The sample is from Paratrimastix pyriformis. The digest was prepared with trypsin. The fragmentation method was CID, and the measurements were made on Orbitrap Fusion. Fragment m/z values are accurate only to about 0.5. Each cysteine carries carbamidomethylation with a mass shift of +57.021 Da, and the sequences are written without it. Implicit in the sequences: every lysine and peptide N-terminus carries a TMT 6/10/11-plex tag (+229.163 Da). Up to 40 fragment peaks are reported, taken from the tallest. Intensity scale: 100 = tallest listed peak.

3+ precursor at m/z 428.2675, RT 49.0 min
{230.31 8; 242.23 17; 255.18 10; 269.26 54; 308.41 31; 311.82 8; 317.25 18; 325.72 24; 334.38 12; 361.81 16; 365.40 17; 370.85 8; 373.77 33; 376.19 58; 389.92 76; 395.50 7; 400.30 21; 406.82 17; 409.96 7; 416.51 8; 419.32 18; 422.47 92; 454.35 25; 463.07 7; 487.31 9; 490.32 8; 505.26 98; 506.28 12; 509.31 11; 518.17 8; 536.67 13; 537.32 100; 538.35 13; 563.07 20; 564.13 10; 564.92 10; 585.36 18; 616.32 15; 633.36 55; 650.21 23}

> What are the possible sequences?
VAHLQEK
P(correct): 0.99

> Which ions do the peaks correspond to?
269.26 [b3++]; 325.72 [b4++]; 373.77 [y4++]; 376.19 [y1]; 389.92 [b5++]; 400.30 [b2]; 422.47 [precursor-H2O+++]; 454.35 [b6++]; 487.31 [y2-H2O]; 505.26 [y2]; 506.28 [y2 13C]; 509.31 [a3]; 537.32 [b3]; 538.35 [b3 13C]; 616.32 [y3-NH3]; 633.36 [y3]

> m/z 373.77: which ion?
The signal at m/z 373.77 is annotated y4++: the last 4 residues (LQEK), charge 2+.